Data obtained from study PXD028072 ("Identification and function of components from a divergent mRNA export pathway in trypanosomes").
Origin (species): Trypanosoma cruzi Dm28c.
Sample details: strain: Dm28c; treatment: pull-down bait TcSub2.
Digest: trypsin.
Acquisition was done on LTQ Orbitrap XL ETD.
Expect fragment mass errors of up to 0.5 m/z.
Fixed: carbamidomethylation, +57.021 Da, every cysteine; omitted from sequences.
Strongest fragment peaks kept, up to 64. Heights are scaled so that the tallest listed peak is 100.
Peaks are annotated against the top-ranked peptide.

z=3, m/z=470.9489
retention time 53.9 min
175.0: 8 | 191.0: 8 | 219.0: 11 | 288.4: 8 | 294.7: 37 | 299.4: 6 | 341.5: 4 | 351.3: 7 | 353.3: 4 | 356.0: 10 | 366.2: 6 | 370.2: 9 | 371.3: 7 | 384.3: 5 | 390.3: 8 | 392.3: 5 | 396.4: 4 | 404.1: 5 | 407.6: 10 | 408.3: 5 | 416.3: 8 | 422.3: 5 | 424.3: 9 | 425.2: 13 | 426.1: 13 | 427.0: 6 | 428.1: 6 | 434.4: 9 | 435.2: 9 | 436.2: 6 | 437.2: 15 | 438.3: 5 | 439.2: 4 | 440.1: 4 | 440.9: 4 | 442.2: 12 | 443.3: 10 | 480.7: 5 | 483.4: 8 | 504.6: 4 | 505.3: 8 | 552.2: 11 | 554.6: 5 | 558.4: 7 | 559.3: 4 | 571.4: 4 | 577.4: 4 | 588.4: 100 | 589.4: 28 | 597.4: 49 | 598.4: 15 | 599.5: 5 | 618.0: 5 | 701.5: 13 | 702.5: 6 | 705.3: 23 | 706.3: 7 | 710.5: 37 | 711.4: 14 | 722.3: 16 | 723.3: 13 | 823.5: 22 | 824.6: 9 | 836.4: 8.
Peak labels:
- 175.0: y1+
- 288.4: y2+
- 294.7: y4++
- 299.4: b5++
- 351.3: y5++
- 353.3: b3-NH3+
- 356.0: b6++
- 370.2: b3+
- 480.7: b8++
- 483.4: b4+
- 588.4: y4+
- 589.4: y4+ isotope
- 597.4: b5+
- 598.4: b5+ isotope
- 701.5: y5+
- 702.5: y5+ isotope
- 710.5: b6+
- 711.4: b6+ isotope
- 823.5: b7+
- 824.6: b7+ isotope
Peptide: RNVLNLLHYLR (0.99)
Mods: none
Chemical formula: C64H107N21O15
Theoretical neutral mass: 1409.8256 Da
Mass error: -0.5 ppm
Explained intensity: 54%
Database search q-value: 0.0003
Species: Trypanosoma cruzi
Neutral mass: 1409.825 Da